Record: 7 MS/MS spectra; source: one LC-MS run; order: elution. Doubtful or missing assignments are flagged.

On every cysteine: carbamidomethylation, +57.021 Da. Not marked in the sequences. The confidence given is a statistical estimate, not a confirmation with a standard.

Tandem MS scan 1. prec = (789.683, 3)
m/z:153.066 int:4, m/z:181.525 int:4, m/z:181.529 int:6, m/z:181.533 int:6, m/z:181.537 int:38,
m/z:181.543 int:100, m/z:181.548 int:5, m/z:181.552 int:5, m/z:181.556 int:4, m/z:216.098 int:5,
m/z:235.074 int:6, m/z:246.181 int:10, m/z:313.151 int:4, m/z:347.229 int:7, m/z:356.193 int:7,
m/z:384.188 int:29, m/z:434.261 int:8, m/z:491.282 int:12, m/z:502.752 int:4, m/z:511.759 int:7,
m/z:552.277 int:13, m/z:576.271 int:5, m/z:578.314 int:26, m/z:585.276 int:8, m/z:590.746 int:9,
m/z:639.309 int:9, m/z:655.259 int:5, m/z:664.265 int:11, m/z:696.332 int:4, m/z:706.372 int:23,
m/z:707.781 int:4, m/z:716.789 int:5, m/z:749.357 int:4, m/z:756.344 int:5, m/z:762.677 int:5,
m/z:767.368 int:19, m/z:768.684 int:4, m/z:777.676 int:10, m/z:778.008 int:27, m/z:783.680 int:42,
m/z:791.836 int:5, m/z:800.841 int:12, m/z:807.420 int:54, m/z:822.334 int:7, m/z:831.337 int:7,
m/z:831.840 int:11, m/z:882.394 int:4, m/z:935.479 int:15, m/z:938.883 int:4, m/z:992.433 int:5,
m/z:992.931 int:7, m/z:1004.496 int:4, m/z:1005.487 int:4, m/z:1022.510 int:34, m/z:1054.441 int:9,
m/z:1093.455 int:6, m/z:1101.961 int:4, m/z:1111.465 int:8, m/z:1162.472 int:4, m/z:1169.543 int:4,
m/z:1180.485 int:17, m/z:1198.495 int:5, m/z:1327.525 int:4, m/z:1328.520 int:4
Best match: no reliable match
A peptide near this m/z would explain some peaks: APNTPASGANGDGSM(+15.99)SQTQSGSTVK (3+), giving 246.181 (y2), 347.229 (y3), 384.188 (b4), 434.261 (y4), 491.282 (y5), 552.277 (b6), 578.314 (y6), 639.309 (b7), 696.332 (b8), 706.372 (y7), 767.368 (b9), 807.420 (y8), 935.479 (y9), 1022.510 (y10), 1169.543 (y11)

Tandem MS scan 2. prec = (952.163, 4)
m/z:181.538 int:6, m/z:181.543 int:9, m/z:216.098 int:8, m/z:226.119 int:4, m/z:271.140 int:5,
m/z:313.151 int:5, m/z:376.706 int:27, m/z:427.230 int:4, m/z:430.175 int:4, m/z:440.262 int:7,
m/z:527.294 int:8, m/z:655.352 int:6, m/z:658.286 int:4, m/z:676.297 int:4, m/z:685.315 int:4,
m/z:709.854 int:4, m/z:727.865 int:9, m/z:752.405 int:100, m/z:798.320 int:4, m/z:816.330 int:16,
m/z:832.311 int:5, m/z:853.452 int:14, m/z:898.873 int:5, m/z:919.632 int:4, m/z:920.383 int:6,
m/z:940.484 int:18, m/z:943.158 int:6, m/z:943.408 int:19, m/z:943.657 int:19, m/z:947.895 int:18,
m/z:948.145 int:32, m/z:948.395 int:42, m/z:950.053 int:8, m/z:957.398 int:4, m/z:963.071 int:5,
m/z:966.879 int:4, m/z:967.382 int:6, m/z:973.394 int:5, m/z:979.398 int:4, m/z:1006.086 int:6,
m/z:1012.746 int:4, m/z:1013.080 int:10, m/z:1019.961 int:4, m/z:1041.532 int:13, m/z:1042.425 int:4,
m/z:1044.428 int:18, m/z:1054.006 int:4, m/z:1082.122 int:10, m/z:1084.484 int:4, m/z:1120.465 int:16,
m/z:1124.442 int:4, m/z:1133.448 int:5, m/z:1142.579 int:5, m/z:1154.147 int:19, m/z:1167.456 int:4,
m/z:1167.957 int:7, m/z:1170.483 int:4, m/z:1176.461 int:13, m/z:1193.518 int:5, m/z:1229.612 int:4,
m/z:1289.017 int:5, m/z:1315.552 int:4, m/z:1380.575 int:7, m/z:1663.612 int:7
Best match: SHAASTTCPEQMDCSPTASSSASPGASTTSTPGASPAPR (confidence 0.90)
Modified residues: only the fixed ones
Share of listed intensity explained: 49%
Bonds covered: 15 of 38
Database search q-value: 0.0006
Marked peaks: 216.098 (internal-GAS), 226.119 (internal-PGA), 313.151 (internal-ASPG), 376.706 (y8(2+)), 427.230 (y9(2+)), 440.262 (y4), 527.294 (y5), 655.352 (y7), 727.865 (y16(2+)), 752.405 (y8), 798.320 (b8-18), 816.330 (b8), 832.311 (b15(2+)), 853.452 (y9), 940.484 (y10), 966.879 (b18(2+)), 967.382 (b18(2+) iso1), 1041.532 (y11), 1042.425 (b10), 1124.442 (b22-17(2+)), 1142.579 (y12), 1167.456 (b23-18(2+)), 1167.957 (b23-17(2+)), 1170.483 (b11), 1176.461 (b23(2+)), 1229.612 (y13), 1289.017 (b26(2+)), 1663.612 (b15)

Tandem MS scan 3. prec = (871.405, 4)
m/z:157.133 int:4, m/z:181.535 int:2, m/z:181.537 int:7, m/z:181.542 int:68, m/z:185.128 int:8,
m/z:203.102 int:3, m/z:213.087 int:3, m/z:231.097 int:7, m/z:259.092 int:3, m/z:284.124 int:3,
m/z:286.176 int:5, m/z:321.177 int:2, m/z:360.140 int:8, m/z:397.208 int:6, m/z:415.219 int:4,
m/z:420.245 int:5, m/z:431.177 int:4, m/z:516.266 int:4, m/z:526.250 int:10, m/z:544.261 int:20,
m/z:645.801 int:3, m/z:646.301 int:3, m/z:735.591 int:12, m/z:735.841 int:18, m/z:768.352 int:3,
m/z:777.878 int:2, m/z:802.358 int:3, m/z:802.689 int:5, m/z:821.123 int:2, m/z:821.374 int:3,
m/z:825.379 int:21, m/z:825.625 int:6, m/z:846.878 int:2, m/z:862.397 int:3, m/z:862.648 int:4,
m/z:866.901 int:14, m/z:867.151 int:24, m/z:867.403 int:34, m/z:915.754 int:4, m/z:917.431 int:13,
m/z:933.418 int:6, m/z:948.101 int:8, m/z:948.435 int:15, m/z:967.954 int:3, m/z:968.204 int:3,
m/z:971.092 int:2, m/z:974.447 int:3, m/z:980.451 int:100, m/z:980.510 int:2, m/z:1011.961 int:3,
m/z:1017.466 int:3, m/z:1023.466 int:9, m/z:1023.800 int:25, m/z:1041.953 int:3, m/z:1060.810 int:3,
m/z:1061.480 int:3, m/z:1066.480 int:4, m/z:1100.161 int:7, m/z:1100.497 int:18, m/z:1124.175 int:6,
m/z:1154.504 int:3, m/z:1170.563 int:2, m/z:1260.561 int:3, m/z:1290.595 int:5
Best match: LATEEPPPRSPPESESEPYTFSHPNNGDVSSK (confidence 0.90)
Modified residues: none
Share of listed intensity explained: 69%
Bonds covered: 13 of 31
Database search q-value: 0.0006
Marked peaks: 157.133 (a2), 185.128 (b2), 203.102 (internal-TE-28), 213.087 (internal-TE-18), 231.097 (internal-TE), 259.092 (internal-EE), 286.176 (b3), 321.177 (y3), 360.140 (internal-TEE), 397.208 (b4-18), 415.219 (b4), 420.245 (y4), 431.177 (internal-ATEE), 516.266 (a5), 526.250 (b5-18), 544.261 (b5), 802.358 (y22(3+)), 802.689 (y22(3+) iso1), 825.379 (y15(2+)), 866.901 (precursor-18(4+)), 867.151 (precursor-17(4+)), 867.403 (precursor-17(4+) iso1), 915.754 (y25(3+)), 917.431 (y9), 933.418 (y17(2+)), 948.101 (y26(3+)), 948.435 (y26(3+) iso1), 980.451 (y27(3+)), 1023.466 (y28(3+)), 1023.800 (y28(3+) iso1), 1066.480 (y29(3+)), 1100.161 (y30(3+)), 1100.497 (y30(3+) iso1), 1154.504 (y21(2+))

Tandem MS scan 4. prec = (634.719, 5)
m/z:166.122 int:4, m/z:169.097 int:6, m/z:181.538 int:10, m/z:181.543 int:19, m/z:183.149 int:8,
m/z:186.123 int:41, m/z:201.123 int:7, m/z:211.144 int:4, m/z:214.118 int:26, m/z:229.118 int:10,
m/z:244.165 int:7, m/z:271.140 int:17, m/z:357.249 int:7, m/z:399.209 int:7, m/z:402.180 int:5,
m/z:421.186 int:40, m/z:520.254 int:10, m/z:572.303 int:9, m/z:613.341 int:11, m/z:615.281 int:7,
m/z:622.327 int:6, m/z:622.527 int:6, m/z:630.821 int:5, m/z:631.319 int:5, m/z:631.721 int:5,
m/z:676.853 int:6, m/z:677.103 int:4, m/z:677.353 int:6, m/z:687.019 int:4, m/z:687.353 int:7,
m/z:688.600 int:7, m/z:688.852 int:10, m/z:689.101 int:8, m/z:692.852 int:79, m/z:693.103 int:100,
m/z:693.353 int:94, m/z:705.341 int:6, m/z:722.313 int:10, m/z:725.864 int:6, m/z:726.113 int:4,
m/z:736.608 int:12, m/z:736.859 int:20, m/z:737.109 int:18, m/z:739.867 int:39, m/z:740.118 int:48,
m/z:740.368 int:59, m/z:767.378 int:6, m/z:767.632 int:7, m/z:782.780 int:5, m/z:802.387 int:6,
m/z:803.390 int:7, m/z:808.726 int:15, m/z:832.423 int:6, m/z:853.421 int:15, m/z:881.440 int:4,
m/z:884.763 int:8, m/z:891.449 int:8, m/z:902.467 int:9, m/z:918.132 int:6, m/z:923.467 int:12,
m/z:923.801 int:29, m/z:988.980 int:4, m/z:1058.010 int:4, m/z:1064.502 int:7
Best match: NVGMPIAM(+15.99)LLHTDGAHERPGGDATVTISHR (confidence 0.85) or NVGM(+15.99)PIAMLLHTDGAHERPGGDATVTISHR (confidence 0.05)
The peaks do not settle the modification site.
Modified residues: oxidation on M8
Share of listed intensity explained: 27%
Bonds covered: 7 of 29
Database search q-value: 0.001
Marked peaks, assuming the first: 186.123 (a2), 214.118 (b2), 271.140 (b3), 399.209 (y3), 402.180 (b4), 613.341 (y5), 739.867 (y14-17(2+)), 740.368 (y14-17(2+) iso1), 853.421 (y24(3+)), 923.467 (y26(3+)), 923.801 (y26(3+) iso1), 988.980 (y19(2+))

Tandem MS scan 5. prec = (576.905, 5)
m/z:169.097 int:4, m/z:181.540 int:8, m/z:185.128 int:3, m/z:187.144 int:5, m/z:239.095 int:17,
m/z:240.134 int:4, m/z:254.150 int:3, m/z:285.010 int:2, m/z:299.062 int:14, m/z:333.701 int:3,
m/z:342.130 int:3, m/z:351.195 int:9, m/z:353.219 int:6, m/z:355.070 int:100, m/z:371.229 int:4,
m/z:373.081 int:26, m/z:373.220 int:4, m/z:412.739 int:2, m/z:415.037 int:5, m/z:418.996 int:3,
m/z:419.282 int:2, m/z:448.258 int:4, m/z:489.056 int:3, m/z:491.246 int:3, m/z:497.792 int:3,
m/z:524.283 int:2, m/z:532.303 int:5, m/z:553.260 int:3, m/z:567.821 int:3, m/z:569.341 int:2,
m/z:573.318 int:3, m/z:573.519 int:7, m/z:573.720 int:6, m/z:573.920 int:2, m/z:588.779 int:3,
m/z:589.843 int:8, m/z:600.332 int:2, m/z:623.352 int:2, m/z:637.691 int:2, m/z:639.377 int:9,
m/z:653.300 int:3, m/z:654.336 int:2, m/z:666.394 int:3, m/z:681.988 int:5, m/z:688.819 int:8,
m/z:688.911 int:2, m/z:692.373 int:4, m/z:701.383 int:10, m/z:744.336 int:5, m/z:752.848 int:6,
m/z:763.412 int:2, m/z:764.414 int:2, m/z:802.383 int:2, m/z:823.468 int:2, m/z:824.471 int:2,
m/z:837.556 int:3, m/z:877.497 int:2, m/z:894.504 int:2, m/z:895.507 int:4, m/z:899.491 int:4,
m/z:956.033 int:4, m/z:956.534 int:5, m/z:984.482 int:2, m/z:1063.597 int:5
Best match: KKPALVSIPEDVVQAEAGGM(+15.99)HTVCLSK (confidence 0.90)
Modified residues: oxidation on M20
Share of listed intensity explained: 15%
Bonds covered: 8 of 26
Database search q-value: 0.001
Marked peaks: 419.282 (b8(2+)), 553.260 (y10(2+)), 588.779 (y11(2+)), 589.843 (b11(2+)), 639.377 (b12(2+)), 653.300 (y12(2+)), 681.988 (y19(3+)), 688.819 (y13(2+)), 688.911 (b13(2+)), 744.336 (y14-17(2+)), 752.848 (y14(2+)), 802.383 (y15(2+)), 837.556 (b8)

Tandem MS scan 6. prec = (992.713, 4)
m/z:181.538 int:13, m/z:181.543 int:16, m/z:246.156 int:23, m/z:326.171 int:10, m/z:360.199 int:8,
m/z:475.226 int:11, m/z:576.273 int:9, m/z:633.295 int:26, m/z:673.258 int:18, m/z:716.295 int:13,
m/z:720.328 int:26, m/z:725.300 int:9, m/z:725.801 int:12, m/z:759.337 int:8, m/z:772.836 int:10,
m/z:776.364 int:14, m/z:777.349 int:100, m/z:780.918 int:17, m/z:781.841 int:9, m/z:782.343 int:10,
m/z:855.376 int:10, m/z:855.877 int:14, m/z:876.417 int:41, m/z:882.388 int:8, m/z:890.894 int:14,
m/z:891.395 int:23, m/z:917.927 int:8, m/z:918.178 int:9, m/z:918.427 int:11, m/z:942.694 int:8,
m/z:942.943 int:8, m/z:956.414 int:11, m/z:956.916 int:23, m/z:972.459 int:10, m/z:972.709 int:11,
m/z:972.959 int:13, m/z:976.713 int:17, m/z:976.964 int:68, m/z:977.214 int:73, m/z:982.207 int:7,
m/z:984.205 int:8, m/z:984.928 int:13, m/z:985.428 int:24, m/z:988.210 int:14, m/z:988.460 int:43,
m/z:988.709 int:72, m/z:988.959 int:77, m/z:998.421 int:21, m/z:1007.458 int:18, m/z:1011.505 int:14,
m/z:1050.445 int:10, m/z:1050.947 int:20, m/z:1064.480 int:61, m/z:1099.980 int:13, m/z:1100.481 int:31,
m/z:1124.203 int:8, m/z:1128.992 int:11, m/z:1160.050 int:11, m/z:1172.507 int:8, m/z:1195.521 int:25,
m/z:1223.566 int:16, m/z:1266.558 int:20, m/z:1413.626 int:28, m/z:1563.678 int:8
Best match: NSVCHTATVIANSFM(+15.99)HCGTTSDQFLRDNLEWLAR (confidence 0.60)
Marked peaks: 246.156 (y2), 780.918 (y12(2+)), 976.713 (precursor-64(4+)), 976.964 (precursor-64(4+) iso1), 977.214 (precursor-64(4+) iso2), 988.210 (precursor-18(4+)), 988.460 (precursor-17(4+)), 988.709 (precursor-17(4+) iso1), 988.959 (precursor-17(4+) iso2), 1011.505 (y17(2+)), 1124.203 (y29(3+)), 1160.050 (y19(2+))

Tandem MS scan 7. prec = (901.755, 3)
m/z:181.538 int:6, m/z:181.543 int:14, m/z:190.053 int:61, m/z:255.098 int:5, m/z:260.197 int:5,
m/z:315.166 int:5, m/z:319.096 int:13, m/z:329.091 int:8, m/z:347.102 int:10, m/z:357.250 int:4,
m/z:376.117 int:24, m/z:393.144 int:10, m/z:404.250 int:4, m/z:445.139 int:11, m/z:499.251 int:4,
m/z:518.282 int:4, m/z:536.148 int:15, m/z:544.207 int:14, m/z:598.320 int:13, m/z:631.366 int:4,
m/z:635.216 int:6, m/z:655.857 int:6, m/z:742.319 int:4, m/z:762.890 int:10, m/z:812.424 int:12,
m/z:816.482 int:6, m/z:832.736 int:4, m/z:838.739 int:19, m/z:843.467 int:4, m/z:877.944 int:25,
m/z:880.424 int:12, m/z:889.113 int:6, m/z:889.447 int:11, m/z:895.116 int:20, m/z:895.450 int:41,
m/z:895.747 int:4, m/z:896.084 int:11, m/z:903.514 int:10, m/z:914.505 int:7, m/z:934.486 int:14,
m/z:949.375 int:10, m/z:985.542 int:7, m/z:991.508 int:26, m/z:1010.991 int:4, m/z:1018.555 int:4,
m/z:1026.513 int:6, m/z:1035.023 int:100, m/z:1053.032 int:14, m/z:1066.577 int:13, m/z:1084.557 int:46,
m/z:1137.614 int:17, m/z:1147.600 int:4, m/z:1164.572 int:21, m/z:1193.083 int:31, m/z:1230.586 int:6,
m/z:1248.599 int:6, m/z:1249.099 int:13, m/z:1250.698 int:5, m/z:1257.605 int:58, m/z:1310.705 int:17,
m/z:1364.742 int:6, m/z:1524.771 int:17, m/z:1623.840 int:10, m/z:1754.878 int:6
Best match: (+42.01)-M(+15.99)EGCVSNLMVCNLAYSGKLEELK (confidence 0.99)
Modified residues: acetylation on the N-terminus and oxidation on M1
Share of listed intensity explained: 74%
Bonds covered: 19 of 22
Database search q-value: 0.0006
Marked peaks: 190.053 (b1), 255.098 (b2-64), 260.197 (y2), 315.166 (internal-SNL), 319.096 (b2), 329.091 (internal-EGC-18), 347.102 (internal-EGC), 376.117 (b3), 518.282 (y4), 536.148 (b4), 631.366 (y5), 635.216 (b5), 762.890 (y13(2+)), 812.424 (y14(2+)), 816.482 (y7), 838.739 (y22(3+)), 877.944 (y15(2+)), 880.424 (precursor-64(3+)), 895.747 (precursor-18(3+)), 896.084 (precursor-17(3+)), 903.514 (y8), 934.486 (y16(2+)), 949.375 (b8), 991.508 (y17(2+)), 1026.513 (y18-17(2+)), 1035.023 (y18(2+)), 1066.577 (y9), 1084.557 (y19(2+)), 1137.614 (y10), 1164.572 (y20(2+)), 1193.083 (y21(2+)), 1248.599 (y22-18(2+)), 1249.099 (y22-17(2+)), 1250.698 (y11), 1257.605 (y22(2+)), 1364.742 (y12), 1524.771 (y13), 1623.840 (y14), 1754.878 (y15)

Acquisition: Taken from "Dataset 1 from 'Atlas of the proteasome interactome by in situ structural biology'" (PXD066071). Material from Homo sapiens was analysed. In situ photo-crosslinking (SDA, UV) of HCT116 cells with a tagged proteasome subunit, followed by pull-down and crosslinking mass spectrometry to map proteasome interactions. These runs are size-exclusion fractions of enriched crosslinked peptides from the 26S proteasome, measured with a BoxCar method. Sample details: treatment: in situ SDA crosslinking with UV; fraction: SEC fraction 5. Protease for the digest: trypsin. Note that the instrument was Orbitrap Eclipse.